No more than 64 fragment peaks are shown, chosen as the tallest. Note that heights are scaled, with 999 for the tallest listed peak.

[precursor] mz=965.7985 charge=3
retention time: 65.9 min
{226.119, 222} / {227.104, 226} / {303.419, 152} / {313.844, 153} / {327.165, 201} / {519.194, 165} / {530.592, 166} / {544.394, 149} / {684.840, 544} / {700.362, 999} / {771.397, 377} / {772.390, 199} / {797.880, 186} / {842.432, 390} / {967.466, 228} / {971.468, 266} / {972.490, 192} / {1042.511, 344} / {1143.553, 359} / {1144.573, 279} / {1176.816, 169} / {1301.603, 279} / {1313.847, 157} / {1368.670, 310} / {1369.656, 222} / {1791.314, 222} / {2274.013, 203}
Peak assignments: y6 at 700.36, y7 at 771.40, y8 at 842.43, y9 at 971.47, y10 at 1042.51, y11 at 1143.55, y13 at 1368.67, y13^2 at 684.84, y15^2 at 797.88, b12 at 1301.60, PQ internal at 226.12, PQT internal at 327.17
Sequence: IVDSGVQQQTNMPEPQTAEAAPQQAEK
Est. probability: 0.90
Modified residues: none; Mass error: +0.7 ppm; Matched intensity: 61%; Cleavages seen: 8 of 26; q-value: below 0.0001; Source protein: Dihydrolipoamide acetyltransferase component of pyruvate dehydrogenase complex (BATR1942_10320, A0ABM5LYI3); Protein positions: 152-178; Organism: Bacillus atrophaeus; Observed mass: 2894.374 Da

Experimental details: Organism of origin: Bacillus atrophaeus ATCC 9372. Conditions of this sample: strain: ATCC 9372; material: spores; extract: SDS-PAGE single band, trypsin digest. Cleavage enzyme: trypsin. The peptides were measured on Q Exactive HF.